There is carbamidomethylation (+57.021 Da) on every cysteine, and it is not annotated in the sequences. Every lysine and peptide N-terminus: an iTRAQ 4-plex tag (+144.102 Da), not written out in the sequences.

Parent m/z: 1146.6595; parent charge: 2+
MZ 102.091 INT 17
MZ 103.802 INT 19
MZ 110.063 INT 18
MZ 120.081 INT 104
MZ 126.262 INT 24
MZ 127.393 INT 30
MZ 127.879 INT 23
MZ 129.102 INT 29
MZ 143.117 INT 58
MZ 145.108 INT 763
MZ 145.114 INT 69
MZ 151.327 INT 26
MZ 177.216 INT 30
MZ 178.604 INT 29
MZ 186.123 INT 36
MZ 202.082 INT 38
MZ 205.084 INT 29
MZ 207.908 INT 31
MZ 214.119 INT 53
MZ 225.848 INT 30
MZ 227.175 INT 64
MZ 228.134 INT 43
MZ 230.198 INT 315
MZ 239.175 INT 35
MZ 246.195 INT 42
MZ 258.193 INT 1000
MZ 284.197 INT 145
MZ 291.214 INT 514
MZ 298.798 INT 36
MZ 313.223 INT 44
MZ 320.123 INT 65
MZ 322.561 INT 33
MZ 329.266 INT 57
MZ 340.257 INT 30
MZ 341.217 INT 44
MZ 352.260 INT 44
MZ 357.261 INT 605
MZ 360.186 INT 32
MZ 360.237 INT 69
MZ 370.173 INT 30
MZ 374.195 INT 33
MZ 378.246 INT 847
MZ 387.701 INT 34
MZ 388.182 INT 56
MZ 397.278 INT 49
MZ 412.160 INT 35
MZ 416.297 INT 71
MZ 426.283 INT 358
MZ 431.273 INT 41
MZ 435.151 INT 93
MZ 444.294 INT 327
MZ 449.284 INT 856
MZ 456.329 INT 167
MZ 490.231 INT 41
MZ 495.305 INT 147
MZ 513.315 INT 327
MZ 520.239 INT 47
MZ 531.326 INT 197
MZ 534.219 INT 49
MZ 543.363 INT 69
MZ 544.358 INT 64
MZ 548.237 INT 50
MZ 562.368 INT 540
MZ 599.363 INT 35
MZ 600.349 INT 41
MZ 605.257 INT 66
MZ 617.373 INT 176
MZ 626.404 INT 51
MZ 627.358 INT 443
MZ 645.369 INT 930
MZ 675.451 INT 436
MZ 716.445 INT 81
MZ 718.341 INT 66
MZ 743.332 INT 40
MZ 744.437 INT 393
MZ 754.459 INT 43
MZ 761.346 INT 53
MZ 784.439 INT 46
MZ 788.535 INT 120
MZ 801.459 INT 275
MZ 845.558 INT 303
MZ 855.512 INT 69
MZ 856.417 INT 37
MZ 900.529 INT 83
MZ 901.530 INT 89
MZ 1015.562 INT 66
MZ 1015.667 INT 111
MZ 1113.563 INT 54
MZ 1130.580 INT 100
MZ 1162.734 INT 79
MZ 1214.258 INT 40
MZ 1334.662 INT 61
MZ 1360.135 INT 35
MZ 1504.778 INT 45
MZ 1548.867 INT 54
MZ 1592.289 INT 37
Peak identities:
m/z 291.214: y1 +K
m/z 378.246: y2 +S
m/z 449.284: y3 +A
m/z 562.368: y4 +L
m/z 675.451: y5 +L
m/z 788.535: y6 +I
m/z 845.558: y7 +G
m/z 1015.667: y9 +GL
m/z 1162.734: y10 +F
m/z 1548.867: y14
m/z 258.193: b1 +I
m/z 357.261: b2 +V
m/z 444.294: b3 +S
m/z 531.326: b4 +S
m/z 645.369: b5 +N
m/z 744.437: b6 +V
m/z 801.459: b7 +G
m/z 900.529: b8 +V
m/z 1015.562: b9 +D
m/z 1130.580: b10 +D
m/z 1334.662: b12 +FG
m/z 1504.778: b14 +LG
m/z 360.237: y2-H2O
m/z 431.273: y3-H2O
m/z 544.358: y4-H2O
m/z 426.283: b3-H2O
m/z 513.315: b4-H2O
m/z 627.358: b5-H2O
m/z 784.439: b7-NH3
m/z 1113.563: b10-NH3
m/z 230.198: a1
m/z 329.266: a2
m/z 416.297: a3
m/z 617.373: a5
m/z 716.445: a6
m/z 186.123: NV-CO internal
m/z 202.082: SN internal
m/z 214.119: NV internal
m/z 227.175: IL internal
m/z 228.134: GLG internal
m/z 284.197: LGI internal
m/z 320.123: DFG internal
m/z 340.257: ILL internal
m/z 341.217: GLGI internal
m/z 388.182: VSSN internal
m/z 397.278: LGIL internal
m/z 435.151: DDFG internal
m/z 120.081: Imm-F
m/z 145.108: whole tag
m/z 901.530: b8 isotope
Plausible peptides:
  IVSSNVGVDDFGLGILLASK	0.99
Molecular formula: C98[13C]6H174N24[15N]2O31; Calculated mass: 2291.2980 Da; Explained intensity: 85%; Bonds covered: 19 of 19; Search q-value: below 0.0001

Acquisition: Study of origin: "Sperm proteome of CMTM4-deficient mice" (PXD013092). The sample was obtained from Mus musculus. Sample conditions: material: sperm; itraq mix: Cmtm4 knockout and wild type. The proteins underwent trypsin digestion. Recorded on Q Exactive.